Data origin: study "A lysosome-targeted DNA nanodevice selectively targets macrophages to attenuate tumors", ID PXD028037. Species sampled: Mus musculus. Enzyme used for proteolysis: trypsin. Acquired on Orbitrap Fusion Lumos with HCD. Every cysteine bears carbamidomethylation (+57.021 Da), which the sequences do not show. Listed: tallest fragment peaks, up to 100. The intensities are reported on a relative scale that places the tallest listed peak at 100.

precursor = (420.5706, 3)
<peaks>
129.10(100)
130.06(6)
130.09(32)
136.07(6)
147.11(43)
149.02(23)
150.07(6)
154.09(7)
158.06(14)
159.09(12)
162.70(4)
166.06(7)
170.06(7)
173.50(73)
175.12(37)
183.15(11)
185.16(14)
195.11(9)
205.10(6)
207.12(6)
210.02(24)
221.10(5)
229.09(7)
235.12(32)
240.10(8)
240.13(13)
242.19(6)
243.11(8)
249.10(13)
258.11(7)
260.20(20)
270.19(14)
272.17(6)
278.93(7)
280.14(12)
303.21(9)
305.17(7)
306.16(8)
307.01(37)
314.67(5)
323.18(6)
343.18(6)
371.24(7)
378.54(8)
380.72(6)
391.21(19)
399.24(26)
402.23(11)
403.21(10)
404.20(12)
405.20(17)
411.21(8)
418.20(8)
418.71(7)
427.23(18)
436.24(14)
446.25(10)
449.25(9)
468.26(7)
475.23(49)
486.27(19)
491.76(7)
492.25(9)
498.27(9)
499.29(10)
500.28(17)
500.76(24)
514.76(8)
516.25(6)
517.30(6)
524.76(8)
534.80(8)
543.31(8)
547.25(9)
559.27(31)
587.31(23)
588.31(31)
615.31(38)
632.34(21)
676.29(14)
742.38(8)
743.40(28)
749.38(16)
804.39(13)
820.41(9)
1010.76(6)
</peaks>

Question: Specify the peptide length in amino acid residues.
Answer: It has 10 residues.

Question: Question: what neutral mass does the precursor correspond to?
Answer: 1258.690 Da, i.e. (m/z − 1.00728) × 3.

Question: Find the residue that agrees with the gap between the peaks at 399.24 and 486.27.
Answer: The residue mass of serine (S) is 87.03, which matches the gap of 87.03.

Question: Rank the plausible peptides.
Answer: RLESEKQELK - high, 99%

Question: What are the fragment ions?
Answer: 147.11 [y1] | 260.20 [y2] | 517.30 [y4] | 270.19 [b2] | 399.24 [b3] | 486.27 [b4] | 615.31 [b5] | 743.40 [b6] | 436.24 [b7++] | 500.76 [b8++] | 129.10 [y1-H2O] | 130.09 [y1-NH3] | 499.29 [y4-H2O] | 500.28 [y4-NH3] | 468.26 [b4-H2O] | 427.23 [b7-H2O++] | 371.24 [a3] | 587.31 [a5]

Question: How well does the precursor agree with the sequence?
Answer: Compared with the calculated m/z (420.5700), the error amounts to +1.5 ppm.

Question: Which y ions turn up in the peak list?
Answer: y1, y2 and y4.

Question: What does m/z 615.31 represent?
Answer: At m/z 615.31: b5, corresponding to the first 5 residues (RLESE), charge 1+.